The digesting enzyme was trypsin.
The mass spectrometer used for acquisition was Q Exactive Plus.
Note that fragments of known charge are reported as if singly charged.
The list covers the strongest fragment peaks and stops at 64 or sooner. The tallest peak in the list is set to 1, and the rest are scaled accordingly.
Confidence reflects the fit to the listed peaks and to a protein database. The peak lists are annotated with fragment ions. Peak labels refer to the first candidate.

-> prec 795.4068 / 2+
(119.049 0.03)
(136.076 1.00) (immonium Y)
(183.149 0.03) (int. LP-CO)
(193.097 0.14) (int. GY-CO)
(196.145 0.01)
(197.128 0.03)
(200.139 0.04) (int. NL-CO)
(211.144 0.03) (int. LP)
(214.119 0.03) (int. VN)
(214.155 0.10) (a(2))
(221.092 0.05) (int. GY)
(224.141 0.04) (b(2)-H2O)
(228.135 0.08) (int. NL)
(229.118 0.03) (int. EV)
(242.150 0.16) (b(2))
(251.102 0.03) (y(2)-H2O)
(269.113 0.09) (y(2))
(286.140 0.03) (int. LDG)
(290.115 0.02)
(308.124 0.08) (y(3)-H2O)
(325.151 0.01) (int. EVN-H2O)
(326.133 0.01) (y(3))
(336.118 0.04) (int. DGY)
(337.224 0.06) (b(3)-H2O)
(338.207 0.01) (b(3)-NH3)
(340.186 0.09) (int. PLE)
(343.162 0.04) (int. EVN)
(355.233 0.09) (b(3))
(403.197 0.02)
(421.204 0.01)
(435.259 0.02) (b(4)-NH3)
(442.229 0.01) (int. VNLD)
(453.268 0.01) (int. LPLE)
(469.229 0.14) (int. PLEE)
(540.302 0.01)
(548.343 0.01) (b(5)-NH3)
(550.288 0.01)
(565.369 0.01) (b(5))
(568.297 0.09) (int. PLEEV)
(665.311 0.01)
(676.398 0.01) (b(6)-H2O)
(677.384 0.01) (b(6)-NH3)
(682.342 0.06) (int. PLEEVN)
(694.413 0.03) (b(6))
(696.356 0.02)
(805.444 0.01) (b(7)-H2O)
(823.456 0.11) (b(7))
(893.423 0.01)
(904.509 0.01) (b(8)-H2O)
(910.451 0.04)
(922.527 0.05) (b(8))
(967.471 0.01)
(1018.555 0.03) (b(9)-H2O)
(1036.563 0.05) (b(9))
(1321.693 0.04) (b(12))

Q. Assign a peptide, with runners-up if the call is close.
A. QILPLEEVNLDGYS [confident]